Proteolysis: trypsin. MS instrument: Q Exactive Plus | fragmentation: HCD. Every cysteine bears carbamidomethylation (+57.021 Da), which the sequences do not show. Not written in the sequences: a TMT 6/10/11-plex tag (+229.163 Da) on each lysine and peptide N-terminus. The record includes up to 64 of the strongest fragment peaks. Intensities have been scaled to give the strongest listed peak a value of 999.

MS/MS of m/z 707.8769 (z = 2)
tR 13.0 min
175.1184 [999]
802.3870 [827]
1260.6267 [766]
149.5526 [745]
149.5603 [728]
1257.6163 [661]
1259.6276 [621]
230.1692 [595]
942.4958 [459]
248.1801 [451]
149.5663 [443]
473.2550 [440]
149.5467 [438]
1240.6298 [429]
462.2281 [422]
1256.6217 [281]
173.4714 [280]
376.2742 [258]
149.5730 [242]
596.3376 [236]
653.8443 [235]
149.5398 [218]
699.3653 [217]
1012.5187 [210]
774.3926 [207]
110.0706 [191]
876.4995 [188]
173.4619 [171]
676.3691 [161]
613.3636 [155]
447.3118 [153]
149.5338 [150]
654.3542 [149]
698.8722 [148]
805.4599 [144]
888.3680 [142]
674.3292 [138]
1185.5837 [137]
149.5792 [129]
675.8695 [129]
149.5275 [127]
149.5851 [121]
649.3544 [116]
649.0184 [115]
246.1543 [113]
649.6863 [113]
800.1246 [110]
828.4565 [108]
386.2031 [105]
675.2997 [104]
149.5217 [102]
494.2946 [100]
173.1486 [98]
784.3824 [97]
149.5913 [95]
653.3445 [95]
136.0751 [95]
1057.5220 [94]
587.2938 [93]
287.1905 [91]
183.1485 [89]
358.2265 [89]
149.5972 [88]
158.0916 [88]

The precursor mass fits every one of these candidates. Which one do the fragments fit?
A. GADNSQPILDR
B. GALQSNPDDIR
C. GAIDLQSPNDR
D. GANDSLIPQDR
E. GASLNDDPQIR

Chosen: A (GADNSQPILDR). Matched b and y ions: 13 for A, 6 for B, 5 for C, 8 for D and 5 for E.

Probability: 99%
Assigned peaks: 175.12 y1, 613.36 y5, 828.46 y7, 942.50 y8, 1057.52 y9, 287.19 b1, 358.23 b2, 473.26 b3, 587.29 b4, 674.33 b5, 802.39 b6, 1012.52 b8, 1240.63 b10, 158.09 y1-NH3, 386.20 y3-NH3, 596.34 y5-NH3, 784.38 b6-H2O, 774.39 a6, 698.87 parent-H2O²⁺, 699.37 parent-NH3²⁺, 230.17 whole tag